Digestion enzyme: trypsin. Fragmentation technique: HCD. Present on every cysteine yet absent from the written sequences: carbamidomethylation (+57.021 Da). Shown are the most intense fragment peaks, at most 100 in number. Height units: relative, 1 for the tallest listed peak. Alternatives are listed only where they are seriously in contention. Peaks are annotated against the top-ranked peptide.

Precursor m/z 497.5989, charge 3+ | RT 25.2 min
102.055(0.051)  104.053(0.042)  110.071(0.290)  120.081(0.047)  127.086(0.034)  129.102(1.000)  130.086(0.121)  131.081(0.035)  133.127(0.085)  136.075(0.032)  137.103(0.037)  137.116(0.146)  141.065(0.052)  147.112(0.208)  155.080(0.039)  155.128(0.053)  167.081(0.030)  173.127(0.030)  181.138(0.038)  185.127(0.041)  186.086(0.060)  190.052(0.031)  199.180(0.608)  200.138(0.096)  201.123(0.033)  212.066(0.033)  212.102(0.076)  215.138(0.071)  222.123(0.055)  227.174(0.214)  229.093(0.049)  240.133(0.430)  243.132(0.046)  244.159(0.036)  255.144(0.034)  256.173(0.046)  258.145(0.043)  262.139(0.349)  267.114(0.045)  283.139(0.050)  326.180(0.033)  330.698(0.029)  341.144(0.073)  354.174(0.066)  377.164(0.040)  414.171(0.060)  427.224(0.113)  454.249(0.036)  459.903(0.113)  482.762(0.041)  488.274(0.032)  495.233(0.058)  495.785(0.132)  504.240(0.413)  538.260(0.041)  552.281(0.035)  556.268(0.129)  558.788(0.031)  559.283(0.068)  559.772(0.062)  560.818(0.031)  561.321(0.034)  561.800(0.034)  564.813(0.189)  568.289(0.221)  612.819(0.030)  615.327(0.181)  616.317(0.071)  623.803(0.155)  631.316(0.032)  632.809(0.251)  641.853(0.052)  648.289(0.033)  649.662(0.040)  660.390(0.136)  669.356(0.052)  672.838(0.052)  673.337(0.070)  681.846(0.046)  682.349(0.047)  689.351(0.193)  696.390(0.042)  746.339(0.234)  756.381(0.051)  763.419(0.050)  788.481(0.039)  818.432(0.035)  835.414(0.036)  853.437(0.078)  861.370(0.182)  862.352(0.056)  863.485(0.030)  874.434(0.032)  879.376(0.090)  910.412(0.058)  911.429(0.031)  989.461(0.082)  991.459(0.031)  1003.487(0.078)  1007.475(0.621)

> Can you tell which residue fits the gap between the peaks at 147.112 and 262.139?
They sit 115.027 apart, and that matches aspartate (D) (residue mass 115.027).

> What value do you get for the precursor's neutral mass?
Applying (m/z − 1.00728) × 3 yields 1489.775 Da.

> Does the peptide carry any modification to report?
Modifications to report: none.

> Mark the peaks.
  147.112 y1 +K
  262.139 y2 +D
  377.164 y3 +D
  648.289 y5 +RD
  1007.475 y8 +PYV
  504.240 y8^2+
  568.289 y9^2+ +K
  632.809 y10^2+ +E
  689.351 y11^2+ +L
  459.903 y11^3+
  227.174 b2 +LL
  615.327 b10^2+
  672.838 b11^2+ +D
  129.102 y1-18
  130.086 y1-17
  989.461 y8-18
  495.233 y8-18^2+
  559.283 y9-18^2+
  559.772 y9-17^2+
  623.803 y10-18^2+
  199.180 a2
  631.316 int. PYVRD
  746.339 int. PYVRDD
  102.055 E immonium
  136.075 Y immonium
  673.337 b11^2+ isotope

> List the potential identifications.
LLEKPYVRDDDK (almost certain, 99%)